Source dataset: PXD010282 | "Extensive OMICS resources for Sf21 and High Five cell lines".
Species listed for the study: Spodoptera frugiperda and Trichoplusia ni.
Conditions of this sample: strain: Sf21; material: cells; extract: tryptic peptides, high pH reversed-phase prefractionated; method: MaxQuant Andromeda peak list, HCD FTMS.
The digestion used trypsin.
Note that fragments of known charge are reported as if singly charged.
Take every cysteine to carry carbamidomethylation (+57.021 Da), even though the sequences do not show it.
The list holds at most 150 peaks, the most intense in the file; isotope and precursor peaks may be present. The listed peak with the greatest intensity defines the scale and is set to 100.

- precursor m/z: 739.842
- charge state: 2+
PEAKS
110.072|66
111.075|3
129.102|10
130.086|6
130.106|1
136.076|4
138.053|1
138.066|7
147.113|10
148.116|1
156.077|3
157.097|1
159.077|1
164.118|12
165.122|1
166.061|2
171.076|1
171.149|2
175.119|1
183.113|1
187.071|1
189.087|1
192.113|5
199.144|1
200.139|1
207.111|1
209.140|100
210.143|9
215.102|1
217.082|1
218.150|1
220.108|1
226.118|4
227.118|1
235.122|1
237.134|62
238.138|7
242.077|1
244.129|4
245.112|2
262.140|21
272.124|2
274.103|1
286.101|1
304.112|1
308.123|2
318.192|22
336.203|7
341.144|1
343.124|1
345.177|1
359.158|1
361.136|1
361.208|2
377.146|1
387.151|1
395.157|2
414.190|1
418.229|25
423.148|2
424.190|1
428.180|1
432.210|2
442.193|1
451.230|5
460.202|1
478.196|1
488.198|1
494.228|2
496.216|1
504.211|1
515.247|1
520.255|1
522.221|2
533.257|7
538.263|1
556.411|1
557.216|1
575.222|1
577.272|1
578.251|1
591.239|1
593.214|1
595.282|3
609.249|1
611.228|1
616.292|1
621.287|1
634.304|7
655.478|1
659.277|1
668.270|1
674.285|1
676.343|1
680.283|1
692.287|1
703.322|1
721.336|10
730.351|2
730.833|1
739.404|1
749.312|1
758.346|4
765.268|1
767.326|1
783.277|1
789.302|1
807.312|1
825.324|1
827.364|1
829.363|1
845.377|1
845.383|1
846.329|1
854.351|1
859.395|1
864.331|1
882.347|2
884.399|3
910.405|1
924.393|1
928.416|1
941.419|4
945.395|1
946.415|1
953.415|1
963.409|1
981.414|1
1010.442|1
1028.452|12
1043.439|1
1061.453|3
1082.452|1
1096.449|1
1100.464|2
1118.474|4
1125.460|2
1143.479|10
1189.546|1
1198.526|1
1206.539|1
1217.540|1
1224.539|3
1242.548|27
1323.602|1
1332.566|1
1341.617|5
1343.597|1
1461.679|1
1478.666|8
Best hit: HVVDSGYSTDGVDK
Probability correct: 99%
PTMs: none
Formula: C62H95N17O25
Matched intensity: 86%
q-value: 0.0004
Measured neutral mass: 1477.669 Da
Stretches of unproven order: none
Ions assigned: y1 +K = 147.11; y2 +D = 262.14; y3 +V = 361.21; y4 +G = 418.23; y5 +D = 533.26; y6 +T = 634.30; y7 +S = 721.34; y8 +Y = 884.40; y9 +G = 941.42; y10 +S = 1028.45; y11 +D = 1143.48; y12 +V = 1242.55; y13 +V = 1341.62; b2 +HV = 237.13; b3 +V = 336.20; b4 +D = 451.23; b5 +S = 538.26; b6 +G = 595.28; b7 +Y = 758.35; b8 +S = 845.38; b10 +TD = 1061.45; b11 +G = 1118.47; b12 +V = 1217.54; b13 +D = 1332.57; y1-H2O = 129.10; y1-NH3 = 130.09; y2-H2O = 244.13; y2-NH3 = 245.11; y5-H2O = 515.25; y6-H2O = 616.29; y7-H2O = 703.32; y9-NH3 = 924.39; y10-H2O = 1010.44; y11-H2O = 1125.46; y12-H2O = 1224.54; y13-H2O = 1323.60; b3-H2O = 318.19; b5-H2O = 520.26; b6-H2O = 577.27; b8-H2O = 827.36; b8-H2O(2+) = 414.19; b9-H2O = 928.42; b10-H2O = 1043.44; b10-H2O(2+) = 522.22; b11-H2O = 1100.46; a2 = 209.14; a7 = 730.35; a12 = 1189.55; p-H2O(2+) = 730.83; p = 1478.67; internal GV = 157.10; internal ST-H2O = 171.08; internal VV-CO = 171.15; internal ST = 189.09; internal VV = 199.14; internal VD = 215.10; internal TD = 217.08; internal DGV = 272.12; internal TDG = 274.10; internal STD-H2O = 286.10; internal STD = 304.11; internal SGY = 308.12; internal VDSG = 359.16; internal STDG = 361.14; internal DGVD = 387.15; internal SGYS = 395.16; internal DSGY = 423.15; Imm-H = 110.07; Imm-Y = 136.08; Imm-H M+1 = 111.08; y1-H2O M+1 = 130.11; y1 M+1 = 148.12; a2 M+1 = 210.14; b2 M+1 = 238.14